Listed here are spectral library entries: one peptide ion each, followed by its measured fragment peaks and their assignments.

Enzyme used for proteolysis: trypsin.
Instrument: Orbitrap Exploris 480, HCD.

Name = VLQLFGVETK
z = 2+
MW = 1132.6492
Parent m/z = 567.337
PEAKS
• 101.0715 ... 48 <Imm-Q>
• 102.0558 ... 3 <Imm-E>
• 120.0814 ... 16 <Imm-F>
• 129.1031 ... 13 <y1-H2O>
• 130.0869 ... 4 <y1-NH3>
• 131.1189 ... 5
• 147.1137 ... 9 <y1>
• 185.1660 ... 100 <a2>
• 185.1873 ... 4
• 196.1464 ... 3
• 197.1303 ... 8
• 213.1611 ... 45 <b2>
• 213.1861 ... 3
• 214.1558 ... 14 <int(LQ-CO)>
• 224.1404 ... 4
• 225.1259 ... 6
• 229.1192 ... 4 <int(VE)>
• 230.1537 ... 4 <y2-H2O>
• 242.1514 ... 28 <int(LQ)>
• 248.1618 ... 26 <y2>
• 261.1623 ... 3 <int(LF)>
• 286.1437 ... 3 <int(GVE)>
• 304.1674 ... 3 <int(FGV)>
• 318.1842 ... 4 <int(LFG)>
• 340.6871 ... 9 <y6 2+>
• 341.2227 ... 33 <b3>
• 355.2363 ... 4 <int(LQL)>
• 359.1942 ... 18 <y3-H2O>
• 372.1962 ... 6
• 377.2053 ... 20 <y3>
• 387.1924 ... 3 <int(GVET)>
• 389.2618 ... 4
• 405.2185 ... 3
• 417.2496 ... 4 <int(LFGV)>
• 428.2315 ... 3
• 429.2214 ... 8
• 433.2090 ... 5 <int(FGVE)>
• 452.2535 ... 40 <y8-H2O 2+>
• 454.3043 ... 5 <b4>
• 476.2744 ... 11 <y4>
• 500.2914 ... 6
• 515.2828 ... 4 <y5-H2O>
• 518.3054 ... 3
• 527.2967 ... 3
• 528.2845 ... 6
• 533.2964 ... 57 <y5>
• 545.3085 ... 3
• 629.3253 ... 2
• 656.3494 ... 5
• 657.3399 ... 4
• 658.4068 ... 2
• 662.3528 ... 4 <y6-H2O>
• 674.3603 ... 3
• 680.3655 ... 85 <y6>
• 750.3840 ... 4
• 775.4339 ... 4 <y7-H2O>
• 793.4505 ... 85 <y7>
• 821.4296 ... 4
• 823.4473 ... 3
• 886.4810 ... 3
• 903.4987 ... 16 <y8-H2O>
• 904.4833 ... 52 <y8-NH3>
• 921.5104 ... 63 <y8>
• 1034.5909 ... 16 <y9>
Certainty: 0.99

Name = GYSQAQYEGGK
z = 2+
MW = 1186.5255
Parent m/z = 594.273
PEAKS
• 101.0717 ... 6 <Imm-Q>
• 105.0665 ... 13
• 110.0723 ... 5
• 129.1030 ... 18 <y1-H2O>
• 130.0872 ... 3 <y1-NH3>
• 136.0763 ... 49 <Imm-Y>
• 147.1139 ... 5 <y1>
• 171.1144 ... 5
• 175.1207 ... 4
• 181.0628 ... 5
• 186.0884 ... 8
• 186.1248 ... 6 <y2-H2O>
• 193.0982 ... 100 <a2>
• 193.1209 ... 4
• 200.1037 ... 5 <int(QA)>
• 204.1357 ... 6 <y2>
• 216.0996 ... 24 <int(SQ)>
• 221.0936 ... 36 <b2>
• 261.1570 ... 30 <y3>
• 269.1266 ... 5 <int(SQA-H2O)>
• 287.1374 ... 6 <int(SQA)>
• 290.1155 ... 5 <b3-H2O>
• 299.1731 ... 5
• 304.1696 ... 3
• 307.1408 ... 6
• 308.1271 ... 8 <b3>
• 311.1371 ... 4
• 372.1895 ... 7 <y4-H2O>
• 390.1997 ... 17 <y4>
• 415.1958 ... 5 <int(SQAQ)>
• 418.1702 ... 3 <b4-H2O>
• 431.7111 ... 8 <y8-H2O 2+>
• 432.2038 ... 4 <y8-NH3 2+>
• 452.1986 ... 7
• 466.7116 ... 5
• 472.1849 ... 4
• 473.7173 ... 6
• 475.2248 ... 6 <y9-H2O 2+>
• 475.7205 ... 5 <y9-NH3 2+>
• 507.2238 ... 5 <b5>
• 553.2651 ... 41 <y5>
• 576.7558 ... 10
• 584.8160 ... 27
• 600.2528 ... 3
• 663.3118 ... 8 <y6-H2O>
• 664.2994 ... 17 <y6-NH3>
• 681.3256 ... 28 <y6>
• 686.3678 ... 5
• 705.3427 ... 3
• 717.3305 ... 4
• 734.3446 ... 3 <y7-H2O>
• 752.3612 ... 94 <y7>
• 752.5358 ... 4
• 776.3707 ... 11
• 862.4192 ... 5 <y8-H2O>
• 863.3959 ... 19 <y8-NH3>
• 880.4129 ... 18
• 881.4322 ... 7
• 889.4617 ... 4
• 902.4709 ... 6
• 932.4110 ... 4
• 946.4479 ... 3
• 950.4265 ... 3 <y9-NH3>
• 967.4540 ... 62 <y9>
Certainty: 0.99

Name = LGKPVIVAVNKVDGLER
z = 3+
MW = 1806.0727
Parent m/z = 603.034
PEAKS
• 120.0814 ... 6
• 129.1029 ... 100
• 130.0869 ... 10
• 143.1188 ... 10 <a2>
• 147.1136 ... 24
• 169.1344 ... 8
• 171.1139 ... 7 <b2>
• 175.1196 ... 7 <y1>
• 186.1245 ... 36
• 197.1297 ... 14
• 240.1344 ... 5
• 255.1115 ... 7
• 260.1984 ... 4
• 272.1370 ... 4
• 274.1896 ... 4
• 299.2097 ... 7 <b3>
• 310.2144 ... 14 <int(PVI)>
• 317.2188 ... 5
• 385.2220 ... 4
• 409.2870 ... 6
• 474.2696 ... 14 <y4>
• 480.3192 ... 7 <int(PVIVA)>
• 503.9705 ... 4
• 545.3095 ... 24
• 546.3212 ... 8
• 551.3195 ... 16
• 586.3068 ... 4
• 589.2983 ... 16 <y5>
• 593.8189 ... 8
• 594.3122 ... 23
• 600.3432 ... 6 <y11 2+>
• 608.4144 ... 5 <b6>
• 647.3559 ... 19
• 654.3232 ... 24
• 656.8837 ... 13 <y12 2+>
• 688.3691 ... 20 <y6>
• 689.3633 ... 5
• 706.4214 ... 5 <y13 2+>
• 706.9238 ... 5 <y13 2+ iso1>
• 746.4336 ... 9 <y14-NH3 2+>
• 748.4034 ... 12
• 754.9476 ... 64 <y14 2+>
• 778.5208 ... 7 <b8>
• 806.3847 ... 4
• 807.3748 ... 5
• 816.4631 ... 6 <y7>
• 820.4232 ... 11
• 821.4070 ... 5
• 848.0048 ... 5
• 877.4152 ... 6
• 888.4291 ... 5
• 922.3982 ... 13
• 930.5074 ... 16 <y8>
• 933.5136 ... 4
• 945.4478 ... 22
• 947.4633 ... 4
• 976.4973 ... 5
• 1029.5737 ... 10 <y9>
• 1030.5541 ... 15
• 1031.5399 ... 8
• 1058.5344 ... 15
• 1100.6176 ... 12 <y10>
• 1199.6871 ... 9 <y11>
• 1313.7767 ... 4
Certainty: 0.99

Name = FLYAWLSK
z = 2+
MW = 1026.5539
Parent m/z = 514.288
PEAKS
• 120.0814 ... 83 <Imm-F>
• 126.4718 ... 5
• 128.3013 ... 4
• 129.1034 ... 6 <y1-H2O>
• 136.0766 ... 12 <Imm-Y>
• 143.1190 ... 7
• 159.0931 ... 14 <Imm-W>
• 159.1135 ... 5
• 171.1130 ... 5
• 175.1207 ... 8
• 183.1504 ... 51
• 211.1454 ... 34
• 233.1662 ... 43 <a2>
• 234.1465 ... 11 <y2>
• 261.1622 ... 11 <b2>
• 347.2319 ... 8 <y3>
• 381.2523 ... 5
• 409.8128 ... 5
• 420.2040 ... 7
• 421.1942 ... 17
• 457.2687 ... 15
• 457.7721 ... 89
• 466.3380 ... 4
• 476.2610 ... 7
• 533.2988 ... 23
• 534.2886 ... 19
• 604.3495 ... 15 <y5>
• 646.3765 ... 8
• 647.3817 ... 9
• 662.3479 ... 5
• 703.3975 ... 53
• 704.3982 ... 100
• 728.3906 ... 6
• 736.2886 ... 7
• 767.4152 ... 42 <y6>
• 816.4766 ... 28
• 817.4830 ... 89
• 880.4960 ... 11 <y7>
• 914.5400 ... 27
Certainty: 0.99

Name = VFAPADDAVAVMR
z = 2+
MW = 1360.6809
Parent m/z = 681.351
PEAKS
• 110.0714 ... 8
• 116.0613 ... 4
• 120.0813 ... 26 <Imm-F>
• 129.1030 ... 36
• 130.0871 ... 5
• 136.0764 ... 9
• 141.1031 ... 13 <int(AP-CO)>
• 147.1141 ... 6
• 157.1352 ... 4
• 169.0985 ... 17 <int(AP)>
• 175.1202 ... 10 <y1>
• 183.1512 ... 5
• 199.1810 ... 12
• 201.1247 ... 4
• 211.1461 ... 7
• 219.1505 ... 40 <a2>
• 223.1570 ... 4
• 227.1775 ... 7
• 240.1356 ... 4 <int(APA)>
• 242.1519 ... 3 <int(AVA)>
• 247.1454 ... 63 <b2>
• 251.1528 ... 3
• 284.1270 ... 8 <int(PAD)>
• 301.1898 ... 4
• 306.1633 ... 5 <y2>
• 318.1833 ... 10 <b3>
• 355.1635 ... 3 <int(APAD)>
• 399.1531 ... 9 <int(PADD)>
• 405.2309 ... 4 <y3>
• 470.1908 ... 6 <int(PADDA)>
• 476.2687 ... 14 <y4>
• 494.2797 ... 4
• 513.7651 ... 3
• 522.6611 ... 4
• 522.7633 ... 93 <y10 2+>
• 540.3279 ... 8
• 558.2818 ... 15 <y11 2+>
• 575.3388 ... 11 <y5>
• 595.3179 ... 8
• 624.3779 ... 4
• 625.3065 ... 3
• 640.3006 ... 4
• 646.3751 ... 19 <y6>
• 652.5961 ... 4
• 717.3620 ... 8
• 761.4004 ... 19 <y7>
• 770.4440 ... 5
• 810.4221 ... 3
• 816.4259 ... 8
• 819.4236 ... 3
• 827.1082 ... 5
• 827.4265 ... 4
• 835.4767 ... 4
• 876.4308 ... 35 <y8>
• 947.4670 ... 37 <y9>
• 979.4918 ... 6
• 1044.5188 ... 100 <y10>
• 1044.7880 ... 4
• 1066.5212 ... 8
• 1079.6466 ... 9
• 1115.5601 ... 37 <y11>
• 1137.5653 ... 20
• 1150.6738 ... 4
• 1262.6287 ... 5 <y12>
Certainty: 0.99

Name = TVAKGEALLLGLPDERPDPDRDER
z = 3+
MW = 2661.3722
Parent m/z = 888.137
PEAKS
• 129.1029 ... 71
• 173.1296 ... 45 <a2>
• 175.1193 ... 27 <y1>
• 200.1406 ... 65 <int(AK)>
• 201.1243 ... 43 <b2>
• 272.1631 ... 14 <b3>
• 304.1632 ... 75 <y2>
• 385.1838 ... 10 <y6-H2O 2+>
• 386.2068 ... 10 <int(AKGE)>
• 394.1906 ... 56 <y6 2+>
• 419.1898 ... 12 <y3>
• 498.2332 ... 13 <int(PDER)>
• 575.2955 ... 23 <y4>
• 578.2811 ... 16 <y9 2+>
• 586.3234 ... 10 <b6>
• 633.7982 ... 15 <y10-H2O 2+>
• 642.8044 ... 66 <y10 2+>
• 748.8444 ... 21 <y12 2+>
• 769.3676 ... 26 <y6-H2O>
• 787.3741 ... 83 <y6>
• 792.0771 ... 14
• 797.7532 ... 33 <y21 3+>
• 805.3932 ... 10 <y13 2+>
• 815.4317 ... 12
• 821.4365 ... 67 <y22 3+>
• 822.0876 ... 31
• 833.8987 ... 33 <y14 2+>
• 836.4415 ... 13
• 838.4698 ... 10
• 854.7868 ... 11
• 868.1323 ... 12
• 876.1345 ... 11
• 881.4205 ... 12
• 882.1366 ... 78 <parent-H2O 3+>
• 883.5150 ... 14
• 890.4427 ... 17 <y15 2+>
• 890.9404 ... 25 <y15 2+ iso1>
• 938.5132 ... 59 <b18 2+>
• 946.9738 ... 31 <y16 2+>
• 993.5144 ... 9
• 995.0089 ... 10 <y17-NH3 2+>
• 996.6220 ... 9 <b10>
• 1003.5253 ... 19 <y17 2+>
• 1030.5383 ... 13 <y18-NH3 2+>
• 1039.0502 ... 33 <y18 2+>
• 1044.5602 ... 15 <b20 2+>
• 1103.5583 ... 11 <y19 2+>
• 1104.0779 ... 15
• 1107.5856 ... 9
• 1114.5701 ... 9
• 1123.0840 ... 49 <y20-H2O 2+>
• 1123.5692 ... 53 <y20-NH3 2+>
• 1132.0790 ... 100 <y20 2+>
• 1180.1200 ... 39 <b22 2+>
• 1187.1124 ... 9 <y21-H2O 2+>
• 1196.1246 ... 22 <y21 2+>
• 1222.6348 ... 10 <y22-H2O 2+>
• 1231.6459 ... 35 <y22 2+>
• 1244.6479 ... 17 <b23 2+>
• 1254.1602 ... 10
• 1290.7141 ... 9
• 1378.7791 ... 13
• 1476.7830 ... 16
• 1877.0406 ... 10
Certainty: 0.99